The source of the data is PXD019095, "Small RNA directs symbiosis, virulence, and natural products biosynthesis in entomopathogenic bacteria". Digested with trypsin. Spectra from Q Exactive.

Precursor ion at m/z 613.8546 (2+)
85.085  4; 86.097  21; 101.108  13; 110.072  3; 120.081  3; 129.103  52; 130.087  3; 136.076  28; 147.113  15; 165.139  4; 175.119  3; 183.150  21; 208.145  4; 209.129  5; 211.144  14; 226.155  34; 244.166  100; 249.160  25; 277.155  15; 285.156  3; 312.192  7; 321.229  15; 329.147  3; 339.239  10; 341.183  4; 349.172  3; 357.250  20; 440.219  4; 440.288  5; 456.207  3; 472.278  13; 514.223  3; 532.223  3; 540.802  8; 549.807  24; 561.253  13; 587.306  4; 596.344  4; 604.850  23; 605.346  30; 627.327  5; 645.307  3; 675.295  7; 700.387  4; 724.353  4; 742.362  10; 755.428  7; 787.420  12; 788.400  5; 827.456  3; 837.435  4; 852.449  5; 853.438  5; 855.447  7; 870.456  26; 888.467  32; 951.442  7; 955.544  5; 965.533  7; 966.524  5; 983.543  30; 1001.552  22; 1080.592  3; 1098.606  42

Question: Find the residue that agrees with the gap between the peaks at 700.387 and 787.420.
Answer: The match is serine (S): gap 87.033, residue mass 87.032.

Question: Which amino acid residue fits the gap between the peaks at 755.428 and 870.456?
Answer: Peak-to-peak difference 115.028; matches aspartate (D), residue mass 115.027.

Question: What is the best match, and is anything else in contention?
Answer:
1. KPLTSLDDLPK (confidence 0.99)

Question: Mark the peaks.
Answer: 147.11 = y1, 244.17 = y2, 357.25 = y3, 472.28 = y4, 587.31 = y5, 700.39 = y6, 787.42 = y7, 888.47 = y8, 1001.55 = y9, 1098.61 = y10, 549.81 = y10^2, 226.16 = b2, 339.24 = b3, 440.29 = b4, 755.43 = b7, 870.46 = b8, 983.54 = b9, 1080.59 = b10, 540.80 = b10^2, 129.10 = y1-H2O, 130.09 = y1-NH3, 208.15 = b2-H2O, 209.13 = b2-NH3, 321.23 = b3-H2O, 312.19 = b6-NH3^2, 852.45 = b8-H2O, 853.44 = b8-NH3, 965.53 = b9-H2O, 966.52 = b9-NH3, 101.11 = a1, 955.54 = a9, 604.85 = prec-H2O^2, 605.35 = prec-NH3^2, 183.15 = PL-CO internal, 211.14 = PL internal, 627.33 = PLTSLD internal, 86.10 = immonium L/I

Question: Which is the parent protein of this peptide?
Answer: Carboxy terminal-processing peptidase (GPY51_20545, A0A6L9JP89), residues 641 to 651.

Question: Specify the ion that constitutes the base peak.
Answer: For m/z 244.166, the assignment is y2: the last 2 residues (PK), charge 1+.

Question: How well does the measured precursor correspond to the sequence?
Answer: The expected m/z is 613.8532, making the error +2.3 ppm.

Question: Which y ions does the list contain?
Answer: y1, y2, y3, y4, y5, y6, y7, y8, y9 and y10.